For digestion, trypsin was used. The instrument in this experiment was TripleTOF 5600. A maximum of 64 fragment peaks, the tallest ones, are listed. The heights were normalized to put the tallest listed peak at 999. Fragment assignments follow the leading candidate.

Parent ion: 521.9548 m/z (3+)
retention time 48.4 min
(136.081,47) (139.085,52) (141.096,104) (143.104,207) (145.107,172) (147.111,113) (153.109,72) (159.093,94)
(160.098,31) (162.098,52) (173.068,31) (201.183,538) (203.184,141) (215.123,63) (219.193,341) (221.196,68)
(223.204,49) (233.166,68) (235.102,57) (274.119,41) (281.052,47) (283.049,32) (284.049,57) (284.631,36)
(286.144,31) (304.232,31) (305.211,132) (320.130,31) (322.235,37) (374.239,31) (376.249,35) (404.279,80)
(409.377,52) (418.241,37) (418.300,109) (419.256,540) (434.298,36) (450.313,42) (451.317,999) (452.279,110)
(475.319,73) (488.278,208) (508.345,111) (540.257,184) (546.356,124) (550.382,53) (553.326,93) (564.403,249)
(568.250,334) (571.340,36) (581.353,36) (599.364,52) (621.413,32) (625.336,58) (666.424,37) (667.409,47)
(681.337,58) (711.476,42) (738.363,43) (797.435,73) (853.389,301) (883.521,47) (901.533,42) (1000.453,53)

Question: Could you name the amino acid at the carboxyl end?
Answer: K = lysine.

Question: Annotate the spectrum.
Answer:
y(1) +K[+304.2054]	451.32
y(2) +L	564.40
y(3) +F	711.48
y(5) +GD	883.52
b(1) +[+304.2054]-N	419.26
b(2) +C[+45.9877]	568.25
b(3) +I	681.34
b(4) +G	738.36
b(5) +D	853.39
b(6) +F	1000.45
y(1)-NH3	434.30
a(2)	540.26
intact tag	305.21

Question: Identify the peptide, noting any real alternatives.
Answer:
- [+304.2054]-NC[+45.9877]IGDFLK[+304.2054], 99%